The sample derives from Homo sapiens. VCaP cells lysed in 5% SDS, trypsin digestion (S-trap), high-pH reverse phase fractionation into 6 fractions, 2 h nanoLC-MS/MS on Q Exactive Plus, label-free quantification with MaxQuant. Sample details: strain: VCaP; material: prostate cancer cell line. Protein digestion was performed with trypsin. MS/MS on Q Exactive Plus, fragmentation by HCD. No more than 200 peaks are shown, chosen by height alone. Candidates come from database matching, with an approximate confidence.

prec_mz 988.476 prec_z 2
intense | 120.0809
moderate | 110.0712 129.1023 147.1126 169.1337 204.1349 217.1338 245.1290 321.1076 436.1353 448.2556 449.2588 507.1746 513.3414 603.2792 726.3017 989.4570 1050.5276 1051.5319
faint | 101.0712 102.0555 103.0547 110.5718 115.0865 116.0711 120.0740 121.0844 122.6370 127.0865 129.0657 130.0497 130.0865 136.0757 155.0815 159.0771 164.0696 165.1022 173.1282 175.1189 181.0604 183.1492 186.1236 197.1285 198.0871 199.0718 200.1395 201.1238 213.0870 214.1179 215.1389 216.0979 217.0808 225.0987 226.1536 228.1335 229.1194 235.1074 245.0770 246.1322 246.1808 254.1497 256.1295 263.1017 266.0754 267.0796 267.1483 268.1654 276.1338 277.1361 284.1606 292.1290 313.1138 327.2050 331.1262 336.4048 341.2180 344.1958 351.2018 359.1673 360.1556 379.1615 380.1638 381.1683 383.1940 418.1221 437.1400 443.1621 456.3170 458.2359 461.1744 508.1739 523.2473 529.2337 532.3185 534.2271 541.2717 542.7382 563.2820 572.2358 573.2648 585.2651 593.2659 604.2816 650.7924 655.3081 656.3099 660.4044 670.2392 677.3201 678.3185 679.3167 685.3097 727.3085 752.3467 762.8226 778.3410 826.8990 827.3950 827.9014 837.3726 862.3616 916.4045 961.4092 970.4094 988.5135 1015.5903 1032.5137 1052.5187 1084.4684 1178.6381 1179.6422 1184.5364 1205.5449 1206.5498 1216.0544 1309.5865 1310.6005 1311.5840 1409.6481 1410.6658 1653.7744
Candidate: (fo)-YEDAYQYQNIFGPLVK (85%)
Modifications: formylation on the N-terminus
Calculated mass: 1974.9363 Da
Bond coverage: 11 of 15
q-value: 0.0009
From protein: Regulator of nonsense transcripts 1 (UPF1, Q92900)
Position in protein: 296-311
Species: Homo sapiens
Observed mass: 1974.937 Da
Order taken from the database: Y1-E2, Q8-I10, P13-L14
What each peak is: immonium F (120.0809); b3 (436.1353); b2 (321.1076); b4 (507.1746); y5 (513.3414); y1-H2O (129.1023); y1 (147.1126); immonium Y (136.0757); y6 (660.4044); y10 (1178.6381); int(QYQN) (534.2271); immonium Q (101.0712); y4 (456.3170); immonium F isotope (121.0844); immonium E (102.0555); int(GPL) (268.1654); b3 isotope (437.1400); y1-NH3 (130.0865); b5 (670.2392); b3-H2O (418.1221); y2 (246.1808); y10 isotope (1179.6422); y9 (1015.5903); b4 isotope (508.1739); a1 (164.0696)